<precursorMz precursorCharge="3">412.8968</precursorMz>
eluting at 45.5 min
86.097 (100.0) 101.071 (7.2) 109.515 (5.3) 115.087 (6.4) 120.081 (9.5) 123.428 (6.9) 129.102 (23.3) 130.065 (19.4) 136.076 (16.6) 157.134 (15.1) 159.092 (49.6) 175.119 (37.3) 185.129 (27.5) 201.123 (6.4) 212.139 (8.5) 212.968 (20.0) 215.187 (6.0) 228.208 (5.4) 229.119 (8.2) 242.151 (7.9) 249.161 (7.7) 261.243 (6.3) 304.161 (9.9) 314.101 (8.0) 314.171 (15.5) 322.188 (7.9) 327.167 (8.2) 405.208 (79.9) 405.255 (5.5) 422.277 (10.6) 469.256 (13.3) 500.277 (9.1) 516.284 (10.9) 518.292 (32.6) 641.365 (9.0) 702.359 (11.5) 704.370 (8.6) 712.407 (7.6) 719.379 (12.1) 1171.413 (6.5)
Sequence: KYLQWLTER
Probability correct: 99%
Other possibilities: none found
Calculated monoisotopic mass: 1235.6663 Da | Precursor mass error: +1.9 ppm | Matched intensity: 59% | Cleavages seen: 5 of 8 | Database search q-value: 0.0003 | Source protein: D-amino acid oxidase (DAO, A0AAA9TVT1) | Taxon: Bos taurus | Residues whose order the peaks leave open: K1-Q4
Assigned peaks: [(86.097, "L/I immonium"), (101.071, "Q immonium"), (136.076, "Y immonium"), (159.092, "W immonium"), (175.119, "y1"), (242.151, "internal-LQ"), (304.161, "y2"), (405.208, "y3"), (500.277, "y4-18"), (516.284, "b4-17"), (518.292, "y4"), (702.359, "b5-17"), (704.370, "y5"), (719.379, "b5")]

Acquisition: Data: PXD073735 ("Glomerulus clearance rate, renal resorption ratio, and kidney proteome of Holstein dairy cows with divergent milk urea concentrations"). Sample: Bos taurus. The sample: strain: German Holstein; material: kidney cortex and medulla; medium: total mixed ration, 15% crude protein. Proteins were cut into peptides with trypsin. Run on Q Exactive HF.